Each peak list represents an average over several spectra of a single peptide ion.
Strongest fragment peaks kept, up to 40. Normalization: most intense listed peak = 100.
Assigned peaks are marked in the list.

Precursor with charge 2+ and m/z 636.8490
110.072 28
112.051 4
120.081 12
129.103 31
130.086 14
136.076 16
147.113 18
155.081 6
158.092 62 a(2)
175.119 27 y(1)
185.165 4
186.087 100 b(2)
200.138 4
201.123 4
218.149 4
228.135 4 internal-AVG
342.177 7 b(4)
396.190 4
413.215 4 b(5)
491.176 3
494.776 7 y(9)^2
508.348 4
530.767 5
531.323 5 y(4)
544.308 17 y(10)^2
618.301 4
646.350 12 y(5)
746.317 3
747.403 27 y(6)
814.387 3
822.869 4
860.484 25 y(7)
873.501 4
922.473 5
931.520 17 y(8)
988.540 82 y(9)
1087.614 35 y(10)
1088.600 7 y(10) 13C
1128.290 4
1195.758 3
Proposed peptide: (+57.02)-GAVGALTDEVKR
Confidence: near certain
Alternatives: none close
Modified residues: carbamidomethylation on the N-terminus | Chemical formula: C53H93N17O19 | Theoretical neutral mass: 1271.6834 Da | Bonds covered: 8 of 11 | From protein: Lactaldehyde reductase (fucO, P0A9S1) | Species: Escherichia coli | Order not fixed by the main ion series: G1-A2, E9-K11

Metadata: Sample source (organism): Escherichia coli. Fragmentation mode: HCD.